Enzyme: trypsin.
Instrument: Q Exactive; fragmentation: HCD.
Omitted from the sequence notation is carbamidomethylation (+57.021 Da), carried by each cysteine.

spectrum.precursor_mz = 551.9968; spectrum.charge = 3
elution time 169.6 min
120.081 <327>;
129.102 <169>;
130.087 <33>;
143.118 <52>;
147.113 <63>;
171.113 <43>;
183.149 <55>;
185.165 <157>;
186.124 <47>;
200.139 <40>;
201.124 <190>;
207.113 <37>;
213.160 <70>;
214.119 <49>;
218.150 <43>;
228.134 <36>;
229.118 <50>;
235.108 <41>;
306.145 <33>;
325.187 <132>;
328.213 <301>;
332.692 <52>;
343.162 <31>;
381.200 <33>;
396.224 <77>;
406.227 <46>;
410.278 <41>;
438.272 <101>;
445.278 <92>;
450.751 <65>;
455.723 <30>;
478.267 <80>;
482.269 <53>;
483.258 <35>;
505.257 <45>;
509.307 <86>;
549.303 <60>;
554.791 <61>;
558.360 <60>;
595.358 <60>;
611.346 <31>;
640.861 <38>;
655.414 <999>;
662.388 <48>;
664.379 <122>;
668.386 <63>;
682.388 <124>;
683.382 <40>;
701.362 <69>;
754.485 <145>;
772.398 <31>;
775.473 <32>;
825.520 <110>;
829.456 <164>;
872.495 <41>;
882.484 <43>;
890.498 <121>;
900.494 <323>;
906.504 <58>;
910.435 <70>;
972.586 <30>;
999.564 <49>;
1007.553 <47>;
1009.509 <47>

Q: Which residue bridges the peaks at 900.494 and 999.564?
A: The step is 99.070; valine (V) has residue mass 99.068 and matches it.

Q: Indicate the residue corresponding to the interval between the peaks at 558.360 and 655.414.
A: The two peaks differ by 97.054; this matches proline (P), residue mass 97.053.

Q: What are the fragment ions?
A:
  120.081 imm(F)
  129.102 y1-H2O
  130.087 y1-NH3
  143.118 int. GL-CO
  147.113 y1
  171.113 int. GL
  200.139 b2
  201.124 y2-NH3
  207.113 int. SF-CO
  218.150 y2
  228.134 int. IN
  235.108 int. SF
  306.145 int. SFA
  325.187 int. PIN
  328.213 y6²⁺
  332.692 b8-H2O²⁺
  396.224 int. PGAGL
  406.227 b9-H2O²⁺
  438.272 int. PINL
  445.278 y4
  450.751 b10²⁺
  482.269 b6
  483.258 int. PGAGLS
  509.307 int. PINLA
  558.360 y5
  595.358 b7
  655.414 y6
  664.379 b8-H2O
  682.388 b8
  754.485 y7
  825.520 y8
  829.456 b9
  872.495 a10
  882.484 b10-H2O
  900.494 b10
  972.586 y9
  999.564 b11

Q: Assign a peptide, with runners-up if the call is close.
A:
* KAPGAGLSFAVPINLAK (prob. 99%)

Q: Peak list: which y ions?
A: y1, y2, y4, y5, y6, y7, y8 and y9.

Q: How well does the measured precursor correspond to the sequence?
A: Against the calculated m/z of 551.9944, the error is +4.3 ppm.

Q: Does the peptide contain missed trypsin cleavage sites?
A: 1 in total, after K1.